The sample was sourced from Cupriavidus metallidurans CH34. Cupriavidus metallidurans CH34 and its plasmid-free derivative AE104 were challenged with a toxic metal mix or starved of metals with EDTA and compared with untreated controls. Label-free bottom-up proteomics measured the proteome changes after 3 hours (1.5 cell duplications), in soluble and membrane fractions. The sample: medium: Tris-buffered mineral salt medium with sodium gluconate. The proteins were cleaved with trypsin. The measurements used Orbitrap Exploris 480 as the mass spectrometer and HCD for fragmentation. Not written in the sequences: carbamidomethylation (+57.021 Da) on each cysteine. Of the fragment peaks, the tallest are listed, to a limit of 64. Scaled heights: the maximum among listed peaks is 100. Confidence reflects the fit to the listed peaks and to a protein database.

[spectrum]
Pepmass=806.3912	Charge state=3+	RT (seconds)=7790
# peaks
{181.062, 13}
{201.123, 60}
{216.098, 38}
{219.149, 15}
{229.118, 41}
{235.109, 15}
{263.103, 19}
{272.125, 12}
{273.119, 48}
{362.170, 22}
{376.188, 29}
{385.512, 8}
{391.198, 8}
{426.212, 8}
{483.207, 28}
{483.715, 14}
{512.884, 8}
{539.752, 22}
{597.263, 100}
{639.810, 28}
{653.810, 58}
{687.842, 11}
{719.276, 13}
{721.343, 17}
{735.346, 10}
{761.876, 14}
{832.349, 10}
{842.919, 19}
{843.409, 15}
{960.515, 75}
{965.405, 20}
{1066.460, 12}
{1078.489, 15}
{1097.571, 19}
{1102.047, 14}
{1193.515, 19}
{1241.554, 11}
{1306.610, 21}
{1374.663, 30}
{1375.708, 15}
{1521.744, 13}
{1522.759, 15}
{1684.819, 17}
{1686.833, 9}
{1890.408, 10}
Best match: SQGVDFVYFGGYHPEM[+31.9898]GLLLR
Conf.: weak
Runners-up: nothing close
Neutral mass: 2416.152 Da
Peak labels: 216.098 b2, 272.125 internal-GVD, 273.119 b3, 362.170 internal-VDF, 687.842 y12^2, 842.919 y14^2, 960.515 y8, 1097.571 y9, 1374.663 y12, 1521.744 y13, 1522.759 y13 iso1, 1684.819 y14